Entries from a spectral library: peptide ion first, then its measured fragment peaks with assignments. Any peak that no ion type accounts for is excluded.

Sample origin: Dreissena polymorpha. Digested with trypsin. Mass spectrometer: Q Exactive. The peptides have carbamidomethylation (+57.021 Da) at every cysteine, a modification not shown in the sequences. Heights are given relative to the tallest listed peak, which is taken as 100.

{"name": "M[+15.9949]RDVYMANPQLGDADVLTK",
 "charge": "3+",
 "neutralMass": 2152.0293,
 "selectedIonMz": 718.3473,
 "mz_array": [201.088, 230.149, 248.160, 339.201, 359.118, 361.244, 460.310, 570.301, 578.811, 646.373, 681.299, 761.399, 812.337, 818.429, 855.385, 856.393, 883.381, 888.398, 931.516, 933.417, 997.423, 1042.526, 1156.620],
 "intensity_array": [44, 16, 44, 20, 16, 34, 24, 10, 25, 27, 59, 21, 45, 92, 17, 17, 49, 16, 77, 90, 100, 19, 32],
 "label": ["b3-H2O 2+", "y2-H2O", "y2", "int PQL", "int GDAD", "y3", "y4", "y11-NH3 2+", "y11 2+", "y6", "b5", "y7", "b6", "y8", "a7", "a7 13C", "b7", "b16-NH3 2+", "y9", "b8-CH4SO", "b8", "y10-NH3", "y11"]}
Reliability: high, 95%

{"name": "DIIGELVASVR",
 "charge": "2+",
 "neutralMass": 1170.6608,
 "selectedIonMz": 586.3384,
 "mz_array": [84.045, 86.097, 102.056, 143.118, 158.094, 171.113, 175.119, 201.123, 215.139, 229.118, 243.134, 274.187, 300.154, 342.204, 361.220, 399.224, 432.256, 531.325, 644.413, 755.436, 773.456, 830.473, 943.558],
 "intensity_array": [2, 97, 3, 3, 2, 9, 24, 100, 14, 42, 3, 2, 14, 2, 9, 3, 22, 26, 25, 2, 14, 84, 32],
 "label": ["imm E-H2O", "imm L/I", "imm E", "int IG-CO", "y1-NH3", "int IG", "y1", "a2", "int EL-CO", "b2", "int EL", "y2", "int IGE", "b3", "y3", "b4", "y4", "y5", "y6", "y7-H2O", "y7", "y8", "y9"]}
Reliability: very high, 99%